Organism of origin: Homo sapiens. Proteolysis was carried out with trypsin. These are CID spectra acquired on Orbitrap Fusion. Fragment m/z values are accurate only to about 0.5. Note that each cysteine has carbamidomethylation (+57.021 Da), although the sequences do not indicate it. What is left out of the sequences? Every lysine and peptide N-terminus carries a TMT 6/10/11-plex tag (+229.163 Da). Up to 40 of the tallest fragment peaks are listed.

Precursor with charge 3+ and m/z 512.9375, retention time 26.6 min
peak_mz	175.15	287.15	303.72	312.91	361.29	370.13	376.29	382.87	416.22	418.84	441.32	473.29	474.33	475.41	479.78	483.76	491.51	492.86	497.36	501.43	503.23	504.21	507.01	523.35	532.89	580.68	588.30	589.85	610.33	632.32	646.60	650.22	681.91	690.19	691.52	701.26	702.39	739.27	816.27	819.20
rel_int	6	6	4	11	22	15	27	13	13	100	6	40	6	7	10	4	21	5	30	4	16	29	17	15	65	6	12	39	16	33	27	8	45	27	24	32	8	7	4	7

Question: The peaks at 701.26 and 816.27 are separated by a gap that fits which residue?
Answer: The residue mass of aspartate (D) is 115.03, which matches the gap of 115.01.

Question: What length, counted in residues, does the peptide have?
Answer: Number of residues: 11.

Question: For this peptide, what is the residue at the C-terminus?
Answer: Arginine [R].

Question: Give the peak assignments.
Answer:
| m/z | ion |
|---|---|
| 175.15 | y1 |
| 473.29 | y4 |
| 588.30 | y5 |
| 701.26 | y6 |
| 816.27 | y7 |
| 303.72 | b3^2 |
| 361.29 | b4^2 |
| 418.84 | b5^2 |
| 475.41 | b6^2 |
| 532.89 | b7^2 |
| 589.85 | b8^2 |
| 646.60 | b9^2 |
| 681.91 | b10^2 |
| 507.01 | p-18^3 |
| 474.33 | y4 13C |
| 702.39 | y6 13C |

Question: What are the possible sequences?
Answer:
1. YGRDDIDNIAR	0.99

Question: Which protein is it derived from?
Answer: SWI/SNF-related matrix-associated actin-dependent regulator of chromatin subfamily A member 1 (SMARCA1, P28370), residues 863 to 873.

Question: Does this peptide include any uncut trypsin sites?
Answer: The missed-cleavage count is 1, with no cut after R3.

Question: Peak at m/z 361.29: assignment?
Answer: m/z 361.29 is labelled b4^2, which refers to the first 4 residues (YGRD), charge 2+.

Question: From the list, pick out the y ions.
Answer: y1, y4, y5, y6 and y7.